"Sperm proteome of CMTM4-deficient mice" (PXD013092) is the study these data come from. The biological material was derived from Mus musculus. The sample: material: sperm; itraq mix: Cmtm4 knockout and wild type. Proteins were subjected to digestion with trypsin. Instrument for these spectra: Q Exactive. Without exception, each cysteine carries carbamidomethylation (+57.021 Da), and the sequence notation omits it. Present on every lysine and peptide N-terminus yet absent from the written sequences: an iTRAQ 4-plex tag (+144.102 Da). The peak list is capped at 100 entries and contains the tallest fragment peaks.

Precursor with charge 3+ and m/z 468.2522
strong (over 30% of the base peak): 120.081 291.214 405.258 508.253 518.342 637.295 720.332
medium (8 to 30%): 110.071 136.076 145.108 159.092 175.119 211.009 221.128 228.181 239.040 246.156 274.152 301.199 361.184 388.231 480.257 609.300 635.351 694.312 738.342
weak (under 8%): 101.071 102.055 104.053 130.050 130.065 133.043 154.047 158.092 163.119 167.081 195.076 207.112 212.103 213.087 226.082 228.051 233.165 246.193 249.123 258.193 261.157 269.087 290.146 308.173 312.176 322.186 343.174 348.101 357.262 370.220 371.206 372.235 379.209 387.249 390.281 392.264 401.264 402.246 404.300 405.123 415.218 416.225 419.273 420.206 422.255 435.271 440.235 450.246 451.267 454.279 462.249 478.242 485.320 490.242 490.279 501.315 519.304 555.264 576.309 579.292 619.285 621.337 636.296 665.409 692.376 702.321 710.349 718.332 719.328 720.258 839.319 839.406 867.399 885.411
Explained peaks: 102.055 imm E; 120.081 imm F; 145.108 intact tag; 221.128 internal-TF-CO; 246.156 a1; 249.123 internal-TF; 274.152 b1; 291.214 y1; 343.174 b2-H2O; 361.184 b2; 387.249 y2-H2O; 388.231 y2-NH3; 405.258 y2; 462.249 precursor-H2O^3; 480.257 a3; 490.242 b3-H2O; 501.315 y3-NH3; 508.253 b3; 518.342 y3; 609.300 a4; 619.285 b4-H2O; 637.295 b4; 665.409 y4; 710.349 a5; 720.332 b5-H2O; 738.342 b5; 867.399 b6-H2O; 885.411 b6
Leading candidate: ESFETFINK [high, 99%]
Mods: only the fixed ones | Intensity explained: 63% | Bonds covered: 8 of 8 | Organism: Mus musculus | Neutral mass: 1401.735 Da | Order not fixed by the main ion series: none